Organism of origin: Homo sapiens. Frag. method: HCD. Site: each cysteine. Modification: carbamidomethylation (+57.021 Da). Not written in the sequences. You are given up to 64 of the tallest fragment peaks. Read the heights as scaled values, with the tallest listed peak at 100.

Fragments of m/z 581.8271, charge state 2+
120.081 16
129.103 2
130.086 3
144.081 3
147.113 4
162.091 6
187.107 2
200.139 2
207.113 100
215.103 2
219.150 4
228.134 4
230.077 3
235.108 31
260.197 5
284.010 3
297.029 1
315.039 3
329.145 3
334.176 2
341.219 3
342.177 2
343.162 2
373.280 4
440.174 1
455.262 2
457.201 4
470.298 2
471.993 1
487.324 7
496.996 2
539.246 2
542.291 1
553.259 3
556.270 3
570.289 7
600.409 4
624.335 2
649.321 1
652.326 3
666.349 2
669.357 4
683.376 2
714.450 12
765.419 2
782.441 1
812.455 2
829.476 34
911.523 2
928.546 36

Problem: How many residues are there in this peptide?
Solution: A total of 10 residues.

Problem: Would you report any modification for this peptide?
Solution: No modification to report.

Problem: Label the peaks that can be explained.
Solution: {"Imm-F": 120.081, "y1-H2O": 129.103, "y1-NH3": 130.086, "y1": 147.113, "VD-CO internal": 187.107, "NL-CO internal": 200.139, "a2": 207.113, "VD internal": 215.103, "NL internal": 228.134, "DN internal": 230.077, "b2": 235.108, "y2": 260.197, "VDN internal": 329.145, "b3": 334.176, "LNL internal": 341.219, "NLN internal": 342.177, "DNL internal": 343.162, "y3": 373.280, "NLNL internal": 455.262, "DNLN internal": 457.201, "y4-NH3": 470.298, "y4": 487.324, "y5": 600.409, "y6": 714.450, "y7-NH3": 812.455, "y7": 829.476, "y8-NH3": 911.523, "y8": 928.546}

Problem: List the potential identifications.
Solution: SFVDNLNLLK (confidence 0.99)

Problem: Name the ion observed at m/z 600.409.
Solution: The ion y5 accounts for m/z 600.409: the last 5 residues (LNLLK), charge 1+.